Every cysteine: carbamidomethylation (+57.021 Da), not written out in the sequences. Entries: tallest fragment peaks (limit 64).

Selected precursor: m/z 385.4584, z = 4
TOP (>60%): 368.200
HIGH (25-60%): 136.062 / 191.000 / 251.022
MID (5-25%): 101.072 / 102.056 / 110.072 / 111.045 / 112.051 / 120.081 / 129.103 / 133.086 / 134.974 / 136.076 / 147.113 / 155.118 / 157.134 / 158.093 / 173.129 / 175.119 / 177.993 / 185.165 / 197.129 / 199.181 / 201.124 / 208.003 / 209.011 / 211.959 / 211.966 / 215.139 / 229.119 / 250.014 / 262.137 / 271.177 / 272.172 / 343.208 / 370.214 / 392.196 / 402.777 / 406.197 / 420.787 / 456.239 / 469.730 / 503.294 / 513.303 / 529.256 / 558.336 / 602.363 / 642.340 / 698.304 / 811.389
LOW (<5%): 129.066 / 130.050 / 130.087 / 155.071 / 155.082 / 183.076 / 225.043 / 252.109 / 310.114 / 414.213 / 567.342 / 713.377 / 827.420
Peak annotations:
* 101.072 = imm Q
* 102.056 = imm E
* 110.072 = imm H
* 129.103 = y1-H2O
* 130.087 = y1-NH3
* 147.113 = y1
* 271.177 = b3
* 392.196 = y3
* 414.213 = y7 2+
* 469.730 = y8-NH3 2+
* 513.303 = b5
* 529.256 = y4
* 642.340 = y5
* 713.377 = y6
* 827.420 = y7
Best candidate: KAALEAQNALHNMK (good, 90%)
Mods: none; Formula: C65H111N21O20S; Calculated mass: 1537.8035 Da; Organism: Mus musculus

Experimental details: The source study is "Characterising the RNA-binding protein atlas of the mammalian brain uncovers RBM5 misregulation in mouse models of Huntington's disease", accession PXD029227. The analysed material came from Mus musculus. Sample details: material: brain hemisphere dissociated cells; genotype: wild type (R6/2 littermate); treatment: UV cross-linked (254 nm); extract: oligo(dT) pull-down of RNA-bound peptides; method: Q Exactive HF, C18 nanoLC, DDA. Digestion was done with trypsin. Fragmentation was done with HCD.